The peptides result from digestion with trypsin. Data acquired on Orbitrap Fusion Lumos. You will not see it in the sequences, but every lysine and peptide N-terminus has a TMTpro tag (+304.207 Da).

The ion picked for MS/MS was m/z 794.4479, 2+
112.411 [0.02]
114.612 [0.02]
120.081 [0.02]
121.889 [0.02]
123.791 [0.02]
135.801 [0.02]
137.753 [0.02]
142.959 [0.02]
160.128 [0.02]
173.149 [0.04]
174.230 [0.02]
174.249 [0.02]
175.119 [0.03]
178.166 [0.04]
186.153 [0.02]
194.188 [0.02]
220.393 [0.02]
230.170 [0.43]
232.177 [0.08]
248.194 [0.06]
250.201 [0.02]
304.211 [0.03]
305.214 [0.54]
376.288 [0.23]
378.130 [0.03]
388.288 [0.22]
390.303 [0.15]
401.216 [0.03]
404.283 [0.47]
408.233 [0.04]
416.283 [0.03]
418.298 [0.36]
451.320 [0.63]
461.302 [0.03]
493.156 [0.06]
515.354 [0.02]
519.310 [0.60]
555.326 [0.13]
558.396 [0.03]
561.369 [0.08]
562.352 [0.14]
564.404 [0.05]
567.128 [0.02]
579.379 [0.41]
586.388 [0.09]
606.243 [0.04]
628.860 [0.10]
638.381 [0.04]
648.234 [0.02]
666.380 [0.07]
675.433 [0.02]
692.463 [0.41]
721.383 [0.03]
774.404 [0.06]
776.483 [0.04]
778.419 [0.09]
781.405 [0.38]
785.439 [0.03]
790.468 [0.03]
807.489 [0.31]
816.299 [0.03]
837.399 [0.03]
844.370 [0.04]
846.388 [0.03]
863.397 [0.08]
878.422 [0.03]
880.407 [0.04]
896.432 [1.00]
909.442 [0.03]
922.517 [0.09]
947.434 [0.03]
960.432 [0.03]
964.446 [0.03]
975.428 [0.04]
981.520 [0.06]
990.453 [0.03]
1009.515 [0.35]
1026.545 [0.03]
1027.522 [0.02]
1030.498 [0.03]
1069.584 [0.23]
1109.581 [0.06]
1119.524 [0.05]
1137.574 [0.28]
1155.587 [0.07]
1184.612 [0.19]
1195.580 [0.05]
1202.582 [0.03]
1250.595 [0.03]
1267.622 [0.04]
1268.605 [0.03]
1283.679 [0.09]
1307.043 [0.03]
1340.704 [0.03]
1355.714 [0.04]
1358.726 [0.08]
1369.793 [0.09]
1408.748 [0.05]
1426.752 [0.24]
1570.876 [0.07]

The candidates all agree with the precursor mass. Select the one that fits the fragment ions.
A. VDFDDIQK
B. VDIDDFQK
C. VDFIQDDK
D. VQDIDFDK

(A)

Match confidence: 99%
Peaks accounted for: y1 +K 451.320 | y2 +Q 579.379 | y3 +I 692.463 | y4 +D 807.489 | y5 +D 922.517 | y6 +F 1069.584 | y7 +D 1184.612 | b1 +V 404.283 | b2 +D 519.310 | b3 +F 666.380 | b4 +D 781.405 | b5 +D 896.432 | b6 +I 1009.515 | b7 +Q 1137.574 | y2-H2O 561.369 | y2-NH3 562.352 | y3-NH3 675.433 | y4-NH3 790.468 | b5-H2O 878.422 | a1 376.288 | a3 638.381 | a6 981.520 | a7 1109.581 | precursor-H2O 2+ 785.439 | internal DFD 378.130 | internal DFDD 493.156 | F immonium 120.081 | tag ion 305.214